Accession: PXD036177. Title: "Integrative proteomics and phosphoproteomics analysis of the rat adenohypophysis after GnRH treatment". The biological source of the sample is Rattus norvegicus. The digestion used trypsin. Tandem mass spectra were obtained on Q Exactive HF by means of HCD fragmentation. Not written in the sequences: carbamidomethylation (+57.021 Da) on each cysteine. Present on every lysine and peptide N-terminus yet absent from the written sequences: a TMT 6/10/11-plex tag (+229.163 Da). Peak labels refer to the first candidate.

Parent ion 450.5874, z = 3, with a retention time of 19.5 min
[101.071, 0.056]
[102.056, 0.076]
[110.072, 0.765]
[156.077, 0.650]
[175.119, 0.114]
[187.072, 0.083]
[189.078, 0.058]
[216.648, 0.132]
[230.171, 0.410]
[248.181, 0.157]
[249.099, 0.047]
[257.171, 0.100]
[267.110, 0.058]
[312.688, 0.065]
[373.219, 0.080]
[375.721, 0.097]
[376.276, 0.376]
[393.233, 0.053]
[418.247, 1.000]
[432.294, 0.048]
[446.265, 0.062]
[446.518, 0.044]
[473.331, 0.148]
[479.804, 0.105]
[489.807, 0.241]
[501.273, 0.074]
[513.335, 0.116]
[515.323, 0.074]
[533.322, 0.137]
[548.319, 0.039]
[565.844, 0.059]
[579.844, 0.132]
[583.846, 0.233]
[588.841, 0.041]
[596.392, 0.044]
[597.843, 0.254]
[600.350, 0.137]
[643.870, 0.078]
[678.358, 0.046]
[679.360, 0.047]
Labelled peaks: 156.077 -> y(1) +H, 393.233 -> b(1) +Y, 432.294 -> b(3)²⁺ +LK, 489.807 -> b(4)²⁺ +N[+0.9840], 533.322 -> b(5)²⁺ +S, 597.843 -> b(6)²⁺ +E, 267.110 -> y(2)-H2O, 588.841 -> b(6)-H2O²⁺, 102.056 -> immonium E, 110.072 -> immonium H, 230.171 -> cleaved tag
Likeliest peptide: YLKN[+0.9840]SEH (confidence 98%)
Calculated mass: 1348.7393 Da
Precursor mass error: +0.8 ppm
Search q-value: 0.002
Source protein: ATPase inhibitor, mitochondrial (Atp5if1, Q03344)
Measured neutral mass: 1348.740 Da
Order not fixed by the main ion series: L2-K3